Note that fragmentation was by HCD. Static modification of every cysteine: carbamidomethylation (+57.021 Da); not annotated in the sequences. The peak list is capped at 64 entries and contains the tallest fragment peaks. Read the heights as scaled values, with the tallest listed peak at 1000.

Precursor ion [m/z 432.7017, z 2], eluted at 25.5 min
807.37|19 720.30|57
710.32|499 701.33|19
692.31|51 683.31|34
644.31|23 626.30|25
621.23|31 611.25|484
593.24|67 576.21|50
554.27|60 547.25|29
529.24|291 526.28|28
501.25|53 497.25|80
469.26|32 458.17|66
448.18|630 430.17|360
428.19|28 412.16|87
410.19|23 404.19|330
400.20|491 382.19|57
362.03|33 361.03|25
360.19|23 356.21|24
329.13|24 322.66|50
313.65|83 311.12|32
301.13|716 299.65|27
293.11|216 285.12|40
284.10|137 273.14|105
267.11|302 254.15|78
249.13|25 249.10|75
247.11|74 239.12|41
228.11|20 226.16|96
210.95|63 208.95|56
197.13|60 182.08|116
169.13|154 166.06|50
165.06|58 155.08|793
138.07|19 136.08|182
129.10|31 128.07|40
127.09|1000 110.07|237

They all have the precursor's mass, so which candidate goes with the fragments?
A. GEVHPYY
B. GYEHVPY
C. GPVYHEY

C fits best. Matched b and y ions stand at 4 for A, 6 for B and 11 for C.

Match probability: 99%
Assignments:
a2: 127.09
b2: 155.08
int. YH: 301.13
y3: 448.18
y5: 710.32
int. VYH: 400.20
y4: 611.25
y3-H2O: 430.17
y6++: 404.19
int. HE: 267.11
int. VYHE: 529.24
immonium H: 110.07
y2-H2O: 293.11
immonium Y: 136.08
int. PV-CO: 169.13
y1: 182.08
int. YH-CO: 273.14
a3: 226.16
int. PVYH: 497.25
b3: 254.15
int. HE-H2O: 249.10
y4-H2O: 593.24
b5: 554.27
int. PV: 197.13
y5-H2O: 692.31
int. HE-CO: 239.12
b6: 683.31
y2: 311.12
a5: 526.28
int. PVYHE: 626.30
int. PVY: 360.19
y6: 807.37